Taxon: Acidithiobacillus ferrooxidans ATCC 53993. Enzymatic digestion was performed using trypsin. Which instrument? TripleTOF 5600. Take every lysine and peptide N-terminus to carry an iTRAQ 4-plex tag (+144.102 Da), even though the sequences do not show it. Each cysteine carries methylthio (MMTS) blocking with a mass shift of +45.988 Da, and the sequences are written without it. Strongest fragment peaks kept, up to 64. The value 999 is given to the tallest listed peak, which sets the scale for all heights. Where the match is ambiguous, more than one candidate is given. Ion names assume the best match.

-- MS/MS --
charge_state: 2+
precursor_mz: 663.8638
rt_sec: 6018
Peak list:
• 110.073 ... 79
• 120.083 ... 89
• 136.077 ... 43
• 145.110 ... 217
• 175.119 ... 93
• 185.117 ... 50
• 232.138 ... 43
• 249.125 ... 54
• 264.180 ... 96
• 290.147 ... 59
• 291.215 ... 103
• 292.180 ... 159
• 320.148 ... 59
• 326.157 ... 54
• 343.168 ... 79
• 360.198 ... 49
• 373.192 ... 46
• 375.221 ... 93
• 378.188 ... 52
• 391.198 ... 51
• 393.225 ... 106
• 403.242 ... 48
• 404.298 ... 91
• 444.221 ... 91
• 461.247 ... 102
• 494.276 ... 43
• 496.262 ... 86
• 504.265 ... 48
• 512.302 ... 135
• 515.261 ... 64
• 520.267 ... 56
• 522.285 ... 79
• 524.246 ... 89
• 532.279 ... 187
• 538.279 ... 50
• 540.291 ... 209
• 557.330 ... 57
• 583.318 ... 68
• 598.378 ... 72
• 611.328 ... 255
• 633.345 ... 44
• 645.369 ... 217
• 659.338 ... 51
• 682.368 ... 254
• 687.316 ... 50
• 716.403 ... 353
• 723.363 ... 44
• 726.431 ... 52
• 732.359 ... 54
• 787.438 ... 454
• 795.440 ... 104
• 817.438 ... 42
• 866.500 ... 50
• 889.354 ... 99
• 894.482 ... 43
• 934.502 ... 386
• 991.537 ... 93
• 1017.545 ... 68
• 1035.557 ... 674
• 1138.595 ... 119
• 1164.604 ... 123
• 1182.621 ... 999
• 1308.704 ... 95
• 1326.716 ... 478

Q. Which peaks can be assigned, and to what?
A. 175.119 (y1), 232.138 (y2), 360.198 (y3), 461.247 (y4), 532.279 (y5), 645.369 (y6), 716.403 (y7), 787.438 (y8), 934.502 (y9), 1035.557 (y10), 292.180 (b1), 393.225 (b2), 540.291 (b3), 611.328 (b4), 682.368 (b5), 795.440 (b6), 866.500 (b7), 343.168 (y3-NH3), 444.221 (y4-NH3), 515.261 (y5-NH3), 1017.545 (y10-H2O), 375.221 (b2-H2O), 522.285 (b3-H2O), 264.180 (a1), 512.302 (a3), 249.125 (int(TF)), 290.147 (int(FAA)), 391.198 (int(TFAA)), 120.083 (Imm-F), 145.110 (whole tag)

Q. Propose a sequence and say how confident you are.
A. FTFAALATQGR (99%)

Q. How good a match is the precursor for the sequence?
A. The calculated m/z comes out at 663.8680, for an error of -6.3 ppm.

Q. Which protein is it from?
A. Valine--tRNA ligase (valS, A0A2W1KKC5), residues 602 to 612; the same sequence is also encoded elsewhere (other genes: 1).